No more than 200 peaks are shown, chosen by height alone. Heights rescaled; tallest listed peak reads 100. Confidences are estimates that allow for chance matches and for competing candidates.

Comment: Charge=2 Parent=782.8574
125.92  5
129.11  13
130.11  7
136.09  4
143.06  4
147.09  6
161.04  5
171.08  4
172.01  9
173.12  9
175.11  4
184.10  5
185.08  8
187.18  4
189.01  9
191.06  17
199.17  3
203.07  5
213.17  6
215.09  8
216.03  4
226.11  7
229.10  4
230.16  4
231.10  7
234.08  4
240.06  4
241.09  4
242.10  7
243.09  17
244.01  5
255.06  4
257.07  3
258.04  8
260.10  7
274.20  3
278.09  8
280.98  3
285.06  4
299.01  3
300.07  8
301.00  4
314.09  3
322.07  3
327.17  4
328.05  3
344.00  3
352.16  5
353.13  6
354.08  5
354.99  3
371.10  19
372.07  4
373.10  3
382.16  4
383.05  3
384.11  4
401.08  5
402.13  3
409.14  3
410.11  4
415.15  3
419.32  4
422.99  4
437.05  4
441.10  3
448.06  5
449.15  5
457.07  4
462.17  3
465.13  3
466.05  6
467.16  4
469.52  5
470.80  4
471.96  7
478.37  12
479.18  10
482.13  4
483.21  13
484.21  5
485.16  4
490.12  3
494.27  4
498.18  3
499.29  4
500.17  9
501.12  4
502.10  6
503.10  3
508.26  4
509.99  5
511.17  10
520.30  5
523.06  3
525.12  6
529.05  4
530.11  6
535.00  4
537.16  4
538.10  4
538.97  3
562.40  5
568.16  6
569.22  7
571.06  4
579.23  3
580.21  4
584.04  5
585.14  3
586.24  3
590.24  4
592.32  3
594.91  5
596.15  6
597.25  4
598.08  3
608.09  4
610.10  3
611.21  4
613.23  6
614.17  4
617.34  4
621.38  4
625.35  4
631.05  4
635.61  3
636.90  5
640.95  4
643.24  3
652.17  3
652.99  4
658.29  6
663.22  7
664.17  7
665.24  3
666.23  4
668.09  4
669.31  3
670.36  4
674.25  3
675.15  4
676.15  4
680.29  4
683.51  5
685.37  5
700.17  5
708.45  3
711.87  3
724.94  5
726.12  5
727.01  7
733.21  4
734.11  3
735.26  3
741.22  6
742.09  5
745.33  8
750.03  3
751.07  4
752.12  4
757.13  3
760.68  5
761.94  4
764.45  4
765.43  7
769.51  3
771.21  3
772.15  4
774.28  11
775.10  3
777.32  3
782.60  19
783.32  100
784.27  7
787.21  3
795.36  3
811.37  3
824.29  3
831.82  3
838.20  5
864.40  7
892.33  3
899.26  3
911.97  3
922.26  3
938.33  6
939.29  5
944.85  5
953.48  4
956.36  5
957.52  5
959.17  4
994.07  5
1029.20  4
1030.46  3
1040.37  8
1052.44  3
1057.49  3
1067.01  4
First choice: NGAQELQNTTTESTA
Match confidence: 0.99
Alternative assignments: nothing close
Molecular formula: C61H101N19O29
Calculated monoisotopic mass: 1563.7013 Da
Mass error: -0.6 ppm
Bond coverage: 10 of 14
Measured neutral mass: 1563.700 Da
Stretches of unproven order: N1-G2, N8-T9, T11-E12, T14-A15
Ion assignments:
mz,ion
172.01,b2
191.06,y2
215.09,a3
243.09,b3
278.09,y3
353.13,b4-H2O
371.10,b4
372.07,b4+i
482.13,b5-H2O
500.17,b5
501.12,b5+i
508.26,y5
613.23,b6
741.22,b7
824.29,y8
956.36,b9
1057.49,b10

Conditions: Species in the dataset: Drosophila melanogaster and Homo sapiens. Conditions of this sample: strain: S2. Digestion of the proteins employed trypsin. The peptides were measured on Orbitrap Fusion. MS2 resolution: low (0.5 m/z tolerance).